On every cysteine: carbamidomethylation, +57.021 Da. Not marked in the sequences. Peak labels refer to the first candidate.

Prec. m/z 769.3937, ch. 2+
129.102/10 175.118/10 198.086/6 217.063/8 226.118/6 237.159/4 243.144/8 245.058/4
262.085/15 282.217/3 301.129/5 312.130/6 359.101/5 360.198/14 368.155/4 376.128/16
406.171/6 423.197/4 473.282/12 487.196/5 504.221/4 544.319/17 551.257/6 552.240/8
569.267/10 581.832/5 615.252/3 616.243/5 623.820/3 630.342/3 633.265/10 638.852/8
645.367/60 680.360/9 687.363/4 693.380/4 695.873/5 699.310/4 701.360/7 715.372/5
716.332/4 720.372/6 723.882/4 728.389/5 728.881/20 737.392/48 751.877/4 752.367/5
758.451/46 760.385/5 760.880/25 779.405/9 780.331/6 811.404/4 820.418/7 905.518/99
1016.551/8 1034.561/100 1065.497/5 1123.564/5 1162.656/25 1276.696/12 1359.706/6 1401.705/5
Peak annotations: y1 +R 175.118 | y3 +AN 360.198 | y4 +L 473.282 | y5 +A 544.319 | y6 +T 645.367 | y7 +I 758.451 | y8 +F 905.518 | y9 +E 1034.561 | y10 +K 1162.656 | y10^2 581.832 | y11 +N 1276.696 | y11^2 638.852 | y12^2 +N 695.873 | b2 +M(ox)N 262.085 | b3 +N 376.128 | b4 +K 504.221 | b5 +E 633.265 | b6 +F 780.331 | b9 +ITA 1065.497 | y9-H2O 1016.551 | y11-NH3^2 630.342 | y12-NH3^2 687.363 | b2-CH4SO 198.086 | b2-NH3 245.058 | b3-CH4SO 312.130 | b3-NH3 359.101 | b4-NH3 487.196 | b5-CH4SO 569.267 | b5-H2O 615.252 | b5-NH3 616.243 | b6-CH4SO 716.332 | precursor-CH4SO^2 737.392 | precursor-H2O^2 760.385 | precursor-NH3^2 760.880 | int. NK 243.144
ID: M(ox)NNKEFITALANR
How sure: high, 99%
Competing matches: nothing close
Mods: oxidation on M1
Elemental formula: C65H108N20O21S
Precursor mass error: +0.6 ppm
Explained intensity: 78%
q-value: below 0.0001
Precursor neutral mass: 1536.773 Da
Order not shown by the fragments: A11-N12

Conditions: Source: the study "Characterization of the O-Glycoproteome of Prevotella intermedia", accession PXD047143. The specimen is from Prevotella intermedia ATCC 25611 = DSM 20706. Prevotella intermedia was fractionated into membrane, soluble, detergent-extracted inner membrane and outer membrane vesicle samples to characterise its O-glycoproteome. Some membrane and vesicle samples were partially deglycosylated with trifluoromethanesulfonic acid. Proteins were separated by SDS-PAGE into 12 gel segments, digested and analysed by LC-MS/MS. Recorded for this sample: strain: ATCC 25611. Proteins were cut into peptides with trypsin. Instrument: Orbitrap Fusion Lumos.